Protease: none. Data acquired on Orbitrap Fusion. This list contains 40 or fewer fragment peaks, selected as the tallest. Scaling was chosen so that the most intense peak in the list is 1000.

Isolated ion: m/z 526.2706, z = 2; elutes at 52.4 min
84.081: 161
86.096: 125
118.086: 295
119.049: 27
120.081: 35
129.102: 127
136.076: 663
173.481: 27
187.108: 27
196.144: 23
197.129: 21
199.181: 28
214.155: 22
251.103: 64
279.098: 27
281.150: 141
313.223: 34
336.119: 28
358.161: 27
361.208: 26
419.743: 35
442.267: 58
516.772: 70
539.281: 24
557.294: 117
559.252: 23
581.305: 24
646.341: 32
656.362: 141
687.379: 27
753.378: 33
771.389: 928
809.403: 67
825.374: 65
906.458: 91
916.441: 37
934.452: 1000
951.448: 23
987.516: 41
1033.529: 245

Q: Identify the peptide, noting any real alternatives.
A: KALEDVDYV
Confidence: 99%
Lower-ranked matches: none in contention

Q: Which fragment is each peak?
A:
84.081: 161 immonium K-NH3
86.096: 125 immonium L/I
118.086: 295 y1
119.049: 27 unassigned
120.081: 35 unassigned
129.102: 127 unassigned
136.076: 663 immonium Y
173.481: 27 unassigned
187.108: 27 unassigned
196.144: 23 unassigned
197.129: 21 unassigned
199.181: 28 unassigned
214.155: 22 unassigned
251.103: 64 int DY-CO
279.098: 27 int DY
281.150: 141 y2
313.223: 34 b3
336.119: 28 unassigned
358.161: 27 int LED
361.208: 26 unassigned
419.743: 35 unassigned
442.267: 58 b4
516.772: 70 unassigned
539.281: 24 b5-H2O
557.294: 117 b5
559.252: 23 unassigned
581.305: 24 unassigned
646.341: 32 unassigned
656.362: 141 b6
687.379: 27 unassigned
753.378: 33 b7-H2O
771.389: 928 b7
809.403: 67 unassigned
825.374: 65 unassigned
906.458: 91 a8
916.441: 37 b8-H2O
934.452: 1000 b8
951.448: 23 unassigned
987.516: 41 unassigned
1033.529: 245 unassigned